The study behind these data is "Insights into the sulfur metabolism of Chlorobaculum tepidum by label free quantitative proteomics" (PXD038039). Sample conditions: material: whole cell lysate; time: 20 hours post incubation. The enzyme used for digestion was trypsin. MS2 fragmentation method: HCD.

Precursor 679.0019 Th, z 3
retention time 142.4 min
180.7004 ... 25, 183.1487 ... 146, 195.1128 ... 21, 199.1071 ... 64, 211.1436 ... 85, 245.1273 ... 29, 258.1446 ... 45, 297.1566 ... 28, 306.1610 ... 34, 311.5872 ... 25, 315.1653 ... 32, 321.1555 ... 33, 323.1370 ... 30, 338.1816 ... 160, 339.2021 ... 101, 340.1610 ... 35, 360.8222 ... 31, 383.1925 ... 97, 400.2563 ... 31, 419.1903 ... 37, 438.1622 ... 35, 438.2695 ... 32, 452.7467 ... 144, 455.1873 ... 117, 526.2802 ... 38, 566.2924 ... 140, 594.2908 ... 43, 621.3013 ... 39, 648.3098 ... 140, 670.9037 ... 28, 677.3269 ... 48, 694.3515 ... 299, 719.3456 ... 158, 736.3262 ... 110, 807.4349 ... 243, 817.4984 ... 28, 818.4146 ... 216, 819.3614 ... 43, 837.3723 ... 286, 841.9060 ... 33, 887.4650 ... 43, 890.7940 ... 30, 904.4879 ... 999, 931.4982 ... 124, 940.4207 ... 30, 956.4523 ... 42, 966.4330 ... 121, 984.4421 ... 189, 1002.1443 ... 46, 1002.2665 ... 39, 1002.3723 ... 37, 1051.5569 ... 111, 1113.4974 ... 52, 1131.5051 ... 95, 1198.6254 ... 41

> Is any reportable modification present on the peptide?
None.

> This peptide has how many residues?
Residue count: 17.

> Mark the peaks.
338.1816 = y2 +YR, 566.2924 = y4 +VE, 694.3515 = y5 +Q, 807.4349 = y6 +L, 904.4879 = y7 +P, 452.7467 = y7++, 1051.5569 = y8 +F, 526.2802 = y8++, 1198.6254 = y9 +F, 199.1071 = b2 +TP, 383.1925 = b4 +PS, 594.2908 = b6 +PN, 837.3723 = b8 +QD, 984.4421 = b9 +F, 1131.5051 = b10 +F, 321.1555 = y2-NH3, 677.3269 = y5-NH3, 887.4650 = y7-NH3, 819.3614 = b8-H2O, 966.4330 = b9-H2O, 1113.4974 = b10-H2O, 956.4523 = a9, 183.1487 = internal PL-CO, 195.1128 = internal PP, 211.1436 = internal PL, 245.1273 = internal FP, 339.2021 = internal PLQ, 340.1610 = internal PNQ, 438.2695 = internal PLQV, 455.1873 = internal PNQD, 621.3013 = internal PPSPNQ

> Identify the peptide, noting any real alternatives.
1) TPPSPNQDFFPLQVEYR | secure, 99%

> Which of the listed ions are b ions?
b2, b4, b6, b8, b9 and b10.

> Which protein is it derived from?
Polyribonucleotide nucleotidyltransferase (pnp, Q8KBY3), residues 48 to 64.

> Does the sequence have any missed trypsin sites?
There are none.